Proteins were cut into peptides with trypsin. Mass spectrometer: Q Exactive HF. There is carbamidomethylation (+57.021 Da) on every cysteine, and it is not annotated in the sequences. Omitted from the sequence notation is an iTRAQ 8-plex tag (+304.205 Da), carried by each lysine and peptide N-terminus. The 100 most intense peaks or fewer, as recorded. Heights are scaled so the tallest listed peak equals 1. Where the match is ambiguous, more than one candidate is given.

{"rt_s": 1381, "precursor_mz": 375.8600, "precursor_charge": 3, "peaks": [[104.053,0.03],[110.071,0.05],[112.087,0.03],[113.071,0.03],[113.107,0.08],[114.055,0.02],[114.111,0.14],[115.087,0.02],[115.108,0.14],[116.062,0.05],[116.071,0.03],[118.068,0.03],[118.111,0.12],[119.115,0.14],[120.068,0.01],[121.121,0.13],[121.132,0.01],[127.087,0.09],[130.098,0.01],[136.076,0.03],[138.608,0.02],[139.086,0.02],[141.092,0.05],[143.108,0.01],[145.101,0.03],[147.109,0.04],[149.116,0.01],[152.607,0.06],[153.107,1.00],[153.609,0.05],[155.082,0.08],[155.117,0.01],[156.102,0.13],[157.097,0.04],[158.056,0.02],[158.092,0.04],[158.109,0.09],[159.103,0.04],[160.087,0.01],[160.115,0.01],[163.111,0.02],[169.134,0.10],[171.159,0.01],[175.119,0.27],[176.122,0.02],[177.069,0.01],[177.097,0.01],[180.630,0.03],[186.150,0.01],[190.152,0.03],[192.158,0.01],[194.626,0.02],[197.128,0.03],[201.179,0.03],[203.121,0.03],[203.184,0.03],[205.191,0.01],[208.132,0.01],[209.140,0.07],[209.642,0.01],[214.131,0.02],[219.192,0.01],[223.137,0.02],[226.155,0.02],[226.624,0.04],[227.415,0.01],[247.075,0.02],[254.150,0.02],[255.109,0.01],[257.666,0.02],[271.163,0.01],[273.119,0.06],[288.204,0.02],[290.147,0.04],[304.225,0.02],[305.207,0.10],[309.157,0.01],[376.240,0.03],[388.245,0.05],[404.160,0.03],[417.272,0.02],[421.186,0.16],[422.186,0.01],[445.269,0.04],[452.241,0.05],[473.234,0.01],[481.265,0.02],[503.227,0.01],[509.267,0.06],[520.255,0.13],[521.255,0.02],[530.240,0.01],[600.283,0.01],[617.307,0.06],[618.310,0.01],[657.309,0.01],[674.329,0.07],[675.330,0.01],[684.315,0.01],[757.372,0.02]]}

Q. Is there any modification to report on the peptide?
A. Yes, the peptide is modified: oxidation on M1.

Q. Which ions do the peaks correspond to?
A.
175.119  y1 +R
290.147  y2 +D
421.186  y3 +M
520.255  y4 +V
617.307  y5 +P
309.157  y5^2+
674.329  y6 +G
509.267  b2 +M[Oxidation]G
158.092  y1-NH3
273.119  y2-NH3
404.160  y3-NH3
503.227  y4-NH3
600.283  y5-NH3
445.269  b2-CH4SO
254.150  internal GPV
104.053  immonium M
112.087  immonium R-NH3
113.107  reporter ion
114.111  reporter ion
115.108  reporter ion
118.111  reporter ion
119.115  reporter ion
121.121  reporter ion
176.122  y1 isotope
422.186  y3 isotope
521.255  y4 isotope
618.310  y5 isotope
675.330  y6 isotope

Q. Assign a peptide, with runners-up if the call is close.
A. M[Oxidation]GPVMDR (99%)

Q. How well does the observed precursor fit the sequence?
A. By calculation the m/z is 375.8614, which means an error of -3.8 ppm.

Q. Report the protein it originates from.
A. RRM domain-containing protein (A0A8C2P474), residues 570 to 576 (not unique: other genes encoding it, 3).